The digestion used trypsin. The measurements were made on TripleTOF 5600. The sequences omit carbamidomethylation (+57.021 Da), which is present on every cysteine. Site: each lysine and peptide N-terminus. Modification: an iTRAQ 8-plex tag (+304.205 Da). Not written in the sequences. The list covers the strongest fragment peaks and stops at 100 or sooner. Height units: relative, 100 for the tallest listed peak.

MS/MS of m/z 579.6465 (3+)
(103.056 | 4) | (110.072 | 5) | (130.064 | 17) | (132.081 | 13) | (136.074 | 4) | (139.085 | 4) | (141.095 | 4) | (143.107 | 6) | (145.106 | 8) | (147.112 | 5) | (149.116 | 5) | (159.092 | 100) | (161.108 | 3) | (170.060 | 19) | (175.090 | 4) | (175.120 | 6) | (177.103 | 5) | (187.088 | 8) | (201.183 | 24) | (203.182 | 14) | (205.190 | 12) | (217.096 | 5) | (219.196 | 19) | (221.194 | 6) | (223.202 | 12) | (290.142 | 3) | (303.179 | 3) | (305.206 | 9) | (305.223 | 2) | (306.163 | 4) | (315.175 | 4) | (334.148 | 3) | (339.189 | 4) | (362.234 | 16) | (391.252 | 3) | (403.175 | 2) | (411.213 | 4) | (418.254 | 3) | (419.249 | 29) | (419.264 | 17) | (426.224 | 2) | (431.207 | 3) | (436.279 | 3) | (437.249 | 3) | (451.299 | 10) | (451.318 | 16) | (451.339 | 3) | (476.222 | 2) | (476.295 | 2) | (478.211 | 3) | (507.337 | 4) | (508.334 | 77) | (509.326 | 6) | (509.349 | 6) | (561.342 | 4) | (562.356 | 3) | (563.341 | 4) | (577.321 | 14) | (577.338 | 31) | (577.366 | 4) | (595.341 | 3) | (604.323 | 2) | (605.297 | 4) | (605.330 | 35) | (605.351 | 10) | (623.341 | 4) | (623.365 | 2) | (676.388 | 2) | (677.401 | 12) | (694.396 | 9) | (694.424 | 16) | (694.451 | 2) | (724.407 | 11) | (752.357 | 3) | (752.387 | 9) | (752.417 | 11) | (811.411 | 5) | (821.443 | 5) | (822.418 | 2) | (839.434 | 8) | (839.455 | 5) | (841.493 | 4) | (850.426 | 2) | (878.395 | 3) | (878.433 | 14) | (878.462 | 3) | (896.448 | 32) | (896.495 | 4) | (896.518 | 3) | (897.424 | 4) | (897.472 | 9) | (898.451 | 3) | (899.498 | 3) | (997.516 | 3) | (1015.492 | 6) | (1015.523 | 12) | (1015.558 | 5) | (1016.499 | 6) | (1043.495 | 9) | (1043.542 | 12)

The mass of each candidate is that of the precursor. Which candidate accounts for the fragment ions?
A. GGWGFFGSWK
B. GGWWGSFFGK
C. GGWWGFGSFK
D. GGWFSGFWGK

It's D: GGWFSGFWGK. Matched b and y ion counts: 4 for A, 5 for B, 4 for C and 11 for D.

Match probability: 0.99
Annotation: y1 +K 451.318 | y2 +G 508.334 | y3 +W 694.424 | y4 +F 841.493 | b1 +G 362.234 | b2 +G 419.249 | b3 +W 605.330 | b4 +F 752.417 | b5 +S 839.434 | b6 +G 896.448 | b7 +F 1043.542 | y3-NH3 677.401 | b6-H2O 878.433 | a3 577.338 | a4 724.407 | a7 1015.523 | int. GWFS 478.211 | W immonium 159.092